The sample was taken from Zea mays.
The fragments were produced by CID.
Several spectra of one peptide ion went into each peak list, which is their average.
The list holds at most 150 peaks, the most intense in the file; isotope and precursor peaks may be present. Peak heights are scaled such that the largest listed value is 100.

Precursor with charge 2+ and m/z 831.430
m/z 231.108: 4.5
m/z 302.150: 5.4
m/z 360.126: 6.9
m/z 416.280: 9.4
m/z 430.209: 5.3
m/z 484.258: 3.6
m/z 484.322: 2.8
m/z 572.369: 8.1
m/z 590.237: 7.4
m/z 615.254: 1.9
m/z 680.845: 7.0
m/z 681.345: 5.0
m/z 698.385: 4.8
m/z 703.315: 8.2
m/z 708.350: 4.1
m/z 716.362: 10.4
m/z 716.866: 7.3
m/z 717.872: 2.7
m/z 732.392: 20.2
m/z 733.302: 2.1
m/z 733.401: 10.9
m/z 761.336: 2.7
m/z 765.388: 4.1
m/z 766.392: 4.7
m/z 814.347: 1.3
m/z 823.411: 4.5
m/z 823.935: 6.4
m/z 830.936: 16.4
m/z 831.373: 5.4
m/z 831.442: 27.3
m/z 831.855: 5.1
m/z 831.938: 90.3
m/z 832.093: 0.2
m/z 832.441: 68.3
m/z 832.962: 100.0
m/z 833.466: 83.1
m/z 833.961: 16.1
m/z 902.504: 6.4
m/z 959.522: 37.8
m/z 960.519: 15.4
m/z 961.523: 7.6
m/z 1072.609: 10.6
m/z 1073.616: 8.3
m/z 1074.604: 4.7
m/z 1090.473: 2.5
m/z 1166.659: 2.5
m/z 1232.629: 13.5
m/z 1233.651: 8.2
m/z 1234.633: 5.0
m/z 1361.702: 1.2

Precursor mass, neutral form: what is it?
Subtract 1.00728 from the m/z and multiply the result by 2: 1660.845 Da.

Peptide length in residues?
16 residues.

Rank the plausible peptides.
MVAQC[Carbamidomethyl]LGAVC[Carbamidomethyl]GVGLVK, almost certain, 99%

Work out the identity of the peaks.
  416.28 y4
  572.37 y6
  732.39 y7
  902.50 y9
  959.52 y10
  1072.61 y11
  1232.63 y12
  680.85 y13++
  716.36 y14++
  231.11 b2
  302.15 b3
  430.21 b4
  590.24 b5
  703.32 b6
  1090.47 b10
  814.35 b8-NH3
  360.13 internal AQC[Carbamidomethyl]
  681.35 y13++ M+1
  716.87 y14++ M+1
  733.40 y7 M+1
  960.52 y10 M+1
  961.52 y10 M+2
  1073.62 y11 M+1
  1074.60 y11 M+2
  1233.65 y12 M+1

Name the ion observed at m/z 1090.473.
The peak at m/z 1090.473 belongs to b10, i.e. the first 10 residues (MVAQCLGAVC), charge 1+.

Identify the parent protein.
Aquaporin PIP2-2 (PIP2-2, Q9ATM8), residues 136 to 151.

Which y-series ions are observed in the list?
y4, y6, y7, y9, y10, y11, y12, y13 and y14.